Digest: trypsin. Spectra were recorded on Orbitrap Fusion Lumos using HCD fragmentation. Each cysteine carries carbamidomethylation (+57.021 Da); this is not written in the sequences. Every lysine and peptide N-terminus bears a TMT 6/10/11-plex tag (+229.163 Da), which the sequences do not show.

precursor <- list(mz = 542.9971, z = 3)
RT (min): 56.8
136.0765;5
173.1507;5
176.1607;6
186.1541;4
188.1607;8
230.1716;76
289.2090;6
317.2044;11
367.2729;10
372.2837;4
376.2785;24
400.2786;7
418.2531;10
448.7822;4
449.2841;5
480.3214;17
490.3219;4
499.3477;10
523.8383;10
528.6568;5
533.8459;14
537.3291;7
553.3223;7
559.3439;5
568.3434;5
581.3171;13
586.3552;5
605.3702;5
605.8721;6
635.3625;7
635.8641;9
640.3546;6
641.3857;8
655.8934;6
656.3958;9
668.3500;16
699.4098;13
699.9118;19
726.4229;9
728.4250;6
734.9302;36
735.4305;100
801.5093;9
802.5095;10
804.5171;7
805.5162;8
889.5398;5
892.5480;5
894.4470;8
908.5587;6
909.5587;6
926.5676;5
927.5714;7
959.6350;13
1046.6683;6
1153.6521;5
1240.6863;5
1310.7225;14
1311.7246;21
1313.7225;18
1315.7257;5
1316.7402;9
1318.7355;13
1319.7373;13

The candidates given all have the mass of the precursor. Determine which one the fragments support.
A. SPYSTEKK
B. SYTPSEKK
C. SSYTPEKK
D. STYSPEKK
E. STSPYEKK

The answer is STYSPEKK, option D.

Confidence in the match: 99%
Explained peaks:
y1 376.2785
y2++ 367.2729
y4 959.6350
y4++ 480.3214
y5 1046.6683
y5++ 523.8383
y6++ 605.3702
y7++ 655.8934
b1 317.2044
b2 418.2531
b3 581.3171
b4 668.3500
b6 894.4470
a1 289.2090
a3 553.3223
a4 640.3546
immonium Y 136.0765
cleaved tag 230.1716
y6++ 13C 605.8721
y7++ 13C 656.3958